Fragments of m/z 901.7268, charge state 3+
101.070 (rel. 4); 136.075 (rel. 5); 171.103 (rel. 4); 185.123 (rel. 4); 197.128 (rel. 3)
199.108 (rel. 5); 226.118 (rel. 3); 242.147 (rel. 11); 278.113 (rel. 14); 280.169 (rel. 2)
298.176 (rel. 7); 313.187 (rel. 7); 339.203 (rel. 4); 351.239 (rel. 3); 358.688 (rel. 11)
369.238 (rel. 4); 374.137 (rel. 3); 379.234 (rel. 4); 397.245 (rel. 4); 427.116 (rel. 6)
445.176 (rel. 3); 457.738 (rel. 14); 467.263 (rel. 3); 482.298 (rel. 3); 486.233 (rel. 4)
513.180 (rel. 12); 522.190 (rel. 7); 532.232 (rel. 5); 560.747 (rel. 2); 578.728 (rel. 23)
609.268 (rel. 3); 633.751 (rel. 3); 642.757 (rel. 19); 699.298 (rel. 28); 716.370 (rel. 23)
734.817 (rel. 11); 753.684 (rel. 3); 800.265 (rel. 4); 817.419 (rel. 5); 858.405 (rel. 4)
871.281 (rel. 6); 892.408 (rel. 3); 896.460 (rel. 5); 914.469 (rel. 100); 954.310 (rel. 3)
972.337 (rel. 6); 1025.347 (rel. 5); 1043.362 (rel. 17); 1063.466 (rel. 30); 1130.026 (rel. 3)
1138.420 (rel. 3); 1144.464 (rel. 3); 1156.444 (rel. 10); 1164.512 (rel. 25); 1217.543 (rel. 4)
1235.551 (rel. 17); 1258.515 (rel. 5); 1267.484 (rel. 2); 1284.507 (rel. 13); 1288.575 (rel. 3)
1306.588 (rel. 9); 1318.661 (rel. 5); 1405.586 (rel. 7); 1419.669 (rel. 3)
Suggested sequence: YNC(mmts)PM(ox)EATAIQLAATC(mmts)PTPSTQAGR
Confidence: very high, 99%
Runners-up: nothing close
Monoisotopic mass: 2702.1631 Da; Error: -1.7 ppm; Share of listed intensity explained: 63%; Bonds covered: 13 of 24; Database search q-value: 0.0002; Order not shown by the fragments: Y1-N2, P4-A7, T8-A9, P19-R25
Fragment annotation: 101.07 (Q immonium); 136.08 (Y immonium); 199.11 (int. PT); 278.11 (b2); 313.19 (int. AIQ); 358.69 (y7^2+); 374.14 (int. PM(ox)E); 427.12 (b3); 445.18 (int. PM(ox)EA); 457.74 (y9^2+); 532.23 (y10^2+); 609.27 (y12-H2O^2+); 716.37 (y7); 817.42 (y8); 871.28 (b7); 896.46 (y9-H2O); 914.47 (y9); 954.31 (b8-H2O); 1025.35 (b9-H2O); 1043.36 (b9); 1063.47 (y10); 1130.03 (y22-H2O^2+); 1156.44 (b10); 1164.51 (y11); 1217.54 (y12-H2O); 1235.55 (y12); 1267.48 (b11-NH3); 1284.51 (b11); 1288.58 (y13-H2O); 1306.59 (y13); 1419.67 (y14)

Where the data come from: Species of origin: Heligmosomoides polygyrus bakeri. The sample: material: excretory-secretory products; time: L4 stage (6 days post infection). The peptides come from proteins digested with trypsin. Which instrument? LTQ Orbitrap Elite.